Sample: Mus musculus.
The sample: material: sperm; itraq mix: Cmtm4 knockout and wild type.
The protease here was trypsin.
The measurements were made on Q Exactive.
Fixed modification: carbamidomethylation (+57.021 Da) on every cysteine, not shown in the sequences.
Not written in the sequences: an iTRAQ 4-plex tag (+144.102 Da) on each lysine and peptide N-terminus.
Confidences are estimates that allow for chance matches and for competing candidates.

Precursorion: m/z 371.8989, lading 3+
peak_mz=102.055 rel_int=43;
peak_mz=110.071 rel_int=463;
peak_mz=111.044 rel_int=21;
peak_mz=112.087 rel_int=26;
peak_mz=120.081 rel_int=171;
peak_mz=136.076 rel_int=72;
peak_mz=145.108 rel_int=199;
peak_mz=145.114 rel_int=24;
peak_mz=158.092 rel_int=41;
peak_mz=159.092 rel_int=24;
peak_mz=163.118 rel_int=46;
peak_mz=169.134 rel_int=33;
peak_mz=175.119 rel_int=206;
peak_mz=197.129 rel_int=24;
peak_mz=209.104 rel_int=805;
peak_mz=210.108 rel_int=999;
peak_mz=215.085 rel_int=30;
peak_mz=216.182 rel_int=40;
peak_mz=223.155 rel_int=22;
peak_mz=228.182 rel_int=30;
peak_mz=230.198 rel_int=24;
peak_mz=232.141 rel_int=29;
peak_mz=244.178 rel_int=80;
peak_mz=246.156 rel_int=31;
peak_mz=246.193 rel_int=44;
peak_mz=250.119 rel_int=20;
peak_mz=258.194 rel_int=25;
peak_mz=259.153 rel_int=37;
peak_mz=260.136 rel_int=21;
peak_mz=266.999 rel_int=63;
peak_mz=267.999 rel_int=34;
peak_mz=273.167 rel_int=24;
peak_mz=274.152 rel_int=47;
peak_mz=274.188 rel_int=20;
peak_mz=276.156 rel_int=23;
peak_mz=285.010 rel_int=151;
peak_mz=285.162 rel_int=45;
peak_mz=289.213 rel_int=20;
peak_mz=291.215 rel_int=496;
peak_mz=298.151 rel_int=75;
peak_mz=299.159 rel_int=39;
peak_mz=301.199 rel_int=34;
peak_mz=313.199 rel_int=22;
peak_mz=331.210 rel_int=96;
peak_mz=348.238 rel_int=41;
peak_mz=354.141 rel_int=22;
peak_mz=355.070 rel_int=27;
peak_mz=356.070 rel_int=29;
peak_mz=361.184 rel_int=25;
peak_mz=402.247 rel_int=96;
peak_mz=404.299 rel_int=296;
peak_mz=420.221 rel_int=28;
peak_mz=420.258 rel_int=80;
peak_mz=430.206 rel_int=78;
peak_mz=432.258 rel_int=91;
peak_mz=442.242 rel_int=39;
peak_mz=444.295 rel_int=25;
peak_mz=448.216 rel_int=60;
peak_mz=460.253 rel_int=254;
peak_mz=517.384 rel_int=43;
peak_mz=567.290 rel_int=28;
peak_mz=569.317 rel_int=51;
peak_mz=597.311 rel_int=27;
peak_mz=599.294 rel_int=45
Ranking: {"VSEHILK": "near certain"}
Chemical formula: C45[13C]6H88N12[15N]2O13
Theoretical neutral mass: 1112.6797 Da
Mass error: -4.4 ppm
Neutral mass: 1112.675 Da
Assigned peaks:
102.055	immonium E
110.071	immonium H
145.108	cleaved tag
216.182	a1
244.178	b1
274.188	y1-NH3
291.215	y1
299.159	b4^2
313.199	b2-H2O
331.210	b2
354.141	int SEH
404.299	y2
432.258	a3
442.242	b3-H2O
460.253	b3
517.384	y3
569.317	a4
597.311	b4